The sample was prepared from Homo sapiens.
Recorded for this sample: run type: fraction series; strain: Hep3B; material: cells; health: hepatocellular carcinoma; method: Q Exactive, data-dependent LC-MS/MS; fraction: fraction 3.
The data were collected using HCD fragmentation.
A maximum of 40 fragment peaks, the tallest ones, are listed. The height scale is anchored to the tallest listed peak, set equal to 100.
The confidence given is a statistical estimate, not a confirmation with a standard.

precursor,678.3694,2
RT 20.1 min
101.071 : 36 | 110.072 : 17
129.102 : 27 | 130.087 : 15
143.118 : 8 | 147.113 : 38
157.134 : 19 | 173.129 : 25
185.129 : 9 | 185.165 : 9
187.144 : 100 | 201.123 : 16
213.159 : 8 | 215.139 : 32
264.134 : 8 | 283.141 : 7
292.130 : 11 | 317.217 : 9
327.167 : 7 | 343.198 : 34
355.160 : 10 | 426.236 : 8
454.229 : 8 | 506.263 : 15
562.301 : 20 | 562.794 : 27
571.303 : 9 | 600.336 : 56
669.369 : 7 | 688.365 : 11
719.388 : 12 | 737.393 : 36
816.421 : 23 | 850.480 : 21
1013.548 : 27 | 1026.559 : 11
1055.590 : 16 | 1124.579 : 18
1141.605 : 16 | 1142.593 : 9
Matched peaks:
187.144	a(2)
600.336	y(6)
147.113	y(1)
737.393	y(7)
101.071	imm Q
343.198	b(3)
215.139	b(2)
562.794	y(10)-17(2+)
129.102	y(1)-18
1013.548	y(9)
850.480	y(8)
562.301	y(10)-18(2+)
1124.579	y(10)-17
110.072	imm H
1141.605	y(10)
506.263	b(4)
130.087	y(1)-17
719.388	y(7)-18
292.130	internal QY
355.160	internal PADA
317.217	y(3)
571.303	y(10)(2+)
454.229	internal PADAV
264.134	internal QY-28
669.369	prec-18(2+)
Top hit: TIQYIHPADAVK
Probability: 99%
Alternatives: none close
Modifications: none | Elemental formula: C62H98N16O18 | Theoretical neutral mass: 1354.7245 Da | Residues whose order the peaks leave open: T1-I2, P7-D9, A10-V11